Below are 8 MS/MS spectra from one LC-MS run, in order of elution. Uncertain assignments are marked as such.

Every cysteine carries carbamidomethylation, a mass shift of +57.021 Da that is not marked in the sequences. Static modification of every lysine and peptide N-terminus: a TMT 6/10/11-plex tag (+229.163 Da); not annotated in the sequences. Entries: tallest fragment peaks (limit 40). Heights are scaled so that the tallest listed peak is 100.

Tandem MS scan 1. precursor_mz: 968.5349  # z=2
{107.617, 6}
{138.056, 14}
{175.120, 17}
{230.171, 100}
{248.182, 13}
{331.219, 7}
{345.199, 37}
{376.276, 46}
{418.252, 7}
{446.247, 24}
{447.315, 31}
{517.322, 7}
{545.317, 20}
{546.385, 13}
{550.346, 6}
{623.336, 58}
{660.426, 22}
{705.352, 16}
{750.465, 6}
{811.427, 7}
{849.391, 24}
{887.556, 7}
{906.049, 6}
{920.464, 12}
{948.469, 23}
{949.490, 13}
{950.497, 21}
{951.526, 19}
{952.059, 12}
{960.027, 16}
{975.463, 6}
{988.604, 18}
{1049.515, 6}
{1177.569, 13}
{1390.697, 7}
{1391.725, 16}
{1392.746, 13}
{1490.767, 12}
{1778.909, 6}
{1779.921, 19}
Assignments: y1 +K 376.28, y2 +A 447.32, y3 +V 546.39, y4 +N 660.43, y7 +GAV 887.56, y8 +T 988.60, b1 +D 345.20, b2 +T 446.25, b3 +V 545.32, b4 +C 705.35, b6 +SG 849.39, b7 +V 948.47, b8 +T 1049.52, b10 +GA 1177.57, b12 +VN 1390.70, a2 418.25, a3 517.32, precursor-NH3^2 960.03, intact tag 230.17
Putative peptide: DTVCSGVTGAVNVAK
Certainty: 99%

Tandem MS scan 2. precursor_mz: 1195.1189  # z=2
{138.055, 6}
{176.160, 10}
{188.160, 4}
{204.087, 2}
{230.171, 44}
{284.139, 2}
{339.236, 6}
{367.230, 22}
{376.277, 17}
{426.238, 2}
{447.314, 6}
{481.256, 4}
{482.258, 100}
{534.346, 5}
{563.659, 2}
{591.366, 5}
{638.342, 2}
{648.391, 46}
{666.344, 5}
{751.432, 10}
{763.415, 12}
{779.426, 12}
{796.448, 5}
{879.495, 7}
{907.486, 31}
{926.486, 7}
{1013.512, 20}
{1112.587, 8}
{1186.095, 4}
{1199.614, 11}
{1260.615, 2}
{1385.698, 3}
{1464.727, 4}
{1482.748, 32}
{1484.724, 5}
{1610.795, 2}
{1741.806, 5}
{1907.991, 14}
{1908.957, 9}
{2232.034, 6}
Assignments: y1 +K 376.28, y2 +A 447.31, y3 +S 534.35, y4 +G 591.37, y5 +G 648.39, y6 +D 763.42, y7 +Y 926.49, y8 +S 1013.51, y9 +V 1112.59, y10 +S 1199.61, y11 +W 1385.70, y12 +P 1482.75, y13 +Q 1610.80, y16 +PSL 1907.99, b1 +H 367.23, b2 +D 482.26, b4 +PS 666.34, b5 +L 779.43, b6 +Q 907.49, y12-H2O 1464.73, b9-NH3 1260.62, a1 339.24, a5 751.43, a6 879.50, internal PW 284.14, internal PSLQ 426.24, intact tag 230.17
Putative peptide: HDPSLQPWSVSYDGGSAK
Certainty: 99%

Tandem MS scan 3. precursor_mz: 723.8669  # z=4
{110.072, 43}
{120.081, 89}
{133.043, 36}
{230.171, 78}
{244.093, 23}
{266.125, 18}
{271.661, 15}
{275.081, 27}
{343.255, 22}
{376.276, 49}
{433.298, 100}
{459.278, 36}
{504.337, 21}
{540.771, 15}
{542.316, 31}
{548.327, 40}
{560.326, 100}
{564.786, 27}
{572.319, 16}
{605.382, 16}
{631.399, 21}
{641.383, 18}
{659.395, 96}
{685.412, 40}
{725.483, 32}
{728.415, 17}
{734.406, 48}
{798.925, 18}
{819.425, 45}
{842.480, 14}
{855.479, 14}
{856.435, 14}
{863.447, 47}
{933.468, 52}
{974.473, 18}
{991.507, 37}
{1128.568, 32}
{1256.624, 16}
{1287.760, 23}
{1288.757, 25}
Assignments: y1 +K 376.28, y2 +G 433.30, y3 +D 548.33, y4 +W 734.41, y5 +E 863.45, y6 +Q 991.51, y7 +H 1128.57, y7^2 564.79, y8 +Q 1256.62, y12^2 798.93, y13^2 +D 856.44, b2 +TQ 459.28, b3 +T 560.33, b4 +V 659.40, b5 +C 819.43, b6 +N 933.47, y6-NH3 974.47, b3-H2O 542.32, b4-H2O 641.38, a4 631.40, internal DGA 244.09, internal QH 266.13, internal CN 275.08, imm H 110.07, imm F 120.08, imm C(cam) 133.04, intact tag 230.17
Putative peptide: TQTVCNFTDGALVQHQEWDGK
Certainty: 99%

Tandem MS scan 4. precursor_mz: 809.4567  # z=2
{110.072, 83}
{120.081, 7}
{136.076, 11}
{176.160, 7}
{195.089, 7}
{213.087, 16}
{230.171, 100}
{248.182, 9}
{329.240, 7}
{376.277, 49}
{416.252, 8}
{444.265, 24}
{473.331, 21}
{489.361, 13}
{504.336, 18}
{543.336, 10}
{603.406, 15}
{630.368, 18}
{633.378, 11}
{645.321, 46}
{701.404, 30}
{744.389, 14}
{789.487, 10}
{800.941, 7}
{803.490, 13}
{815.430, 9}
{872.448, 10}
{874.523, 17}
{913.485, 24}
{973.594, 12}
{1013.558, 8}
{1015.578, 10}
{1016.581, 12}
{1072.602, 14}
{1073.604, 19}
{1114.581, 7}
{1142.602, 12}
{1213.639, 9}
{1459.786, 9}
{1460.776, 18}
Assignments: y1 +K 376.28, y3 +GA 504.34, y4 +E 633.38, y6 +GL 803.49, y7 +A 874.52, y8 +V 973.59, b1 +W 416.25, b3 +ND 645.32, b4 +V 744.39, b5 +A 815.43, b6 +G 872.45, b8 +LE 1114.58, precursor-NH3^2 800.94, intact tag 230.17
Putative peptide: WNDVAGLEGAK
Certainty: 99%

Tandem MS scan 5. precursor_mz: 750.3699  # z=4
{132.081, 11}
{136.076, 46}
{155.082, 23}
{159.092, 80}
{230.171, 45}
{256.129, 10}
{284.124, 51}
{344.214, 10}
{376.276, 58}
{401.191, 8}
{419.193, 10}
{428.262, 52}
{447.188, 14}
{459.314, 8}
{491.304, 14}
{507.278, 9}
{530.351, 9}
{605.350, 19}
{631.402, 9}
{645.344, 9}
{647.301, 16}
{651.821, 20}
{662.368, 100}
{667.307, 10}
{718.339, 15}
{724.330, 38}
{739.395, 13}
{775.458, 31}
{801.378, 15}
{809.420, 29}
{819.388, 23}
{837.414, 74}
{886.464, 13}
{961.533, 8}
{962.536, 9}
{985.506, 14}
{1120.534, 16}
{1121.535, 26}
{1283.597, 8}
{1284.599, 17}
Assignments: y1 +K 376.28, b5 739.40, b6 +F 886.46, b10^2 651.82, y3-CH4SO 530.35, y4-CH4SO 631.40, y18-H2O^2 1121.54, b10-H2O 1284.60, a3 459.31, imm Y 136.08, intact tag 230.17
Putative peptide: GSIHDFPGFDPNQDAEALYTAM[Oxidation]K
Certainty: 60%
Could also be: something unlisted [40%]

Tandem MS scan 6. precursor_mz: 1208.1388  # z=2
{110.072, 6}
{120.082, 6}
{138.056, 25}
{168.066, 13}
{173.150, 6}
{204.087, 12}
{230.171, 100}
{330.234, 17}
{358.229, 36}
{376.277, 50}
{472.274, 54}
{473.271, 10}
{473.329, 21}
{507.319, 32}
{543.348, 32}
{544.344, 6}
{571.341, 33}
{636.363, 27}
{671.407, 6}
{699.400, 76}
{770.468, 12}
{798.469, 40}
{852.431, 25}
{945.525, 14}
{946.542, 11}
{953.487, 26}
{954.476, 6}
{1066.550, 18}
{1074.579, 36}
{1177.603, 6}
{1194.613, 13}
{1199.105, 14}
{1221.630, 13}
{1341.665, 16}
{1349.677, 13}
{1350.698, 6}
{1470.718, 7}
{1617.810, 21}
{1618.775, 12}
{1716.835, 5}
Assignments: y1 +K 376.28, y2 +M 507.32, y3 +E 636.36, y5 +SE 852.43, y6 +T 953.49, y7 +L 1066.55, y8 +Q 1194.61, y10 +EF 1470.72, y11 +F 1617.81, b1 +Q 358.23, b2 +N 472.27, b3 +V 571.34, b4 +Q 699.40, b5 +V 798.47, b6 +F 945.53, b7 +E 1074.58, b8 +F 1221.63, y8-NH3 1177.60, a1 330.23, a3 543.35, a4 671.41, a5 770.47, imm F 120.08, intact tag 230.17
Putative peptide: QNVQVFEFQLTSEEMK
Certainty: 99%

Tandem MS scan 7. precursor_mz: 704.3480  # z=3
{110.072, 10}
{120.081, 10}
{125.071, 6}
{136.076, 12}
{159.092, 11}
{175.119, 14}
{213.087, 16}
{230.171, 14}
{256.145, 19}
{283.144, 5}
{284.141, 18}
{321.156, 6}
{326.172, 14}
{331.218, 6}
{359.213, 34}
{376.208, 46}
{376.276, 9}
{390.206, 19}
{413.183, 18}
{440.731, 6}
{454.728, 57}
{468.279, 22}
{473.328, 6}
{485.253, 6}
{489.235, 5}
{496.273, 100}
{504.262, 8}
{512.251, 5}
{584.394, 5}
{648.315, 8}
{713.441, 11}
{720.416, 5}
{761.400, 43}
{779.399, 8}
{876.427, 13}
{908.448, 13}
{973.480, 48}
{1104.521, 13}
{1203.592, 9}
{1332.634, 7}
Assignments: y1 +R 175.12, y3 +FY 485.25, y4 +Y 648.32, y5 +L 761.40, y6 +D 876.43, y7 +P 973.48, y8 +M 1104.52, y9 +V 1203.59, y10 +E 1332.63, b1 +E 359.21, b2 +H 496.27, b4 +PW 779.40, b4^2 390.21, b5 +E 908.45, b5^2 454.73, b6^2 +V 504.26, y2-NH3 321.16, a1 331.22, a2 468.28, internal PD 213.09, internal PW-CO 256.15, internal PW 284.14, internal PDL 326.17, internal PWE 413.18, internal PDLY 489.24, internal PWEV 512.25, imm H 110.07, imm F 120.08, imm Y 136.08, imm W 159.09, intact tag 230.17
Putative peptide: EHPWEVMPDLYFYR
Certainty: 99%

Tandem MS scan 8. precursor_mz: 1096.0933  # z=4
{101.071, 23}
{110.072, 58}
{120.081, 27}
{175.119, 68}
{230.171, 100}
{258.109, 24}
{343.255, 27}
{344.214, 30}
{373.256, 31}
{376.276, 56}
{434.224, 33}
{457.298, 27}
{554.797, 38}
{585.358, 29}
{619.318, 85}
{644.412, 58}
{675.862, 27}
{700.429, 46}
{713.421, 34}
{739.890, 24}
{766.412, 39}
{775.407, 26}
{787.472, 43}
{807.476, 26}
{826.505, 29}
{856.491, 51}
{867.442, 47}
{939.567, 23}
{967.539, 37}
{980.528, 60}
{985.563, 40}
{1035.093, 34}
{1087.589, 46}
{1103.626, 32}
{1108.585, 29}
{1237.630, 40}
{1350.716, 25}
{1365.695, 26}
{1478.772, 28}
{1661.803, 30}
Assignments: y1 +R 175.12, y6 644.41, y8 +PD 856.49, y11^2 +VSK 700.43, y13^2 +VD 807.48, y16^2 +QID 985.56, y17^2 +V 1035.09, y18^2 +H 1103.63, b1 +L 343.26, b5 867.44, b5^2 434.22, b6 +I 980.53, b7 +Q 1108.59, b7^2 554.80, b8 +E 1237.63, b8^2 619.32, b9 +L 1350.72, b9^2 675.86, b10 +Q 1478.77, b10^2 739.89, b11^2 +A 775.41, internal QE 258.11, imm Q 101.07, imm H 110.07, intact tag 230.17
Putative peptide: LHEEEIQELQAQIQEQHVQIDVDVSKPDLTAALR
Certainty: 90%

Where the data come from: The sample comes from Homo sapiens. The digestion used trypsin. Instrument and fragmentation method: Q Exactive, HCD.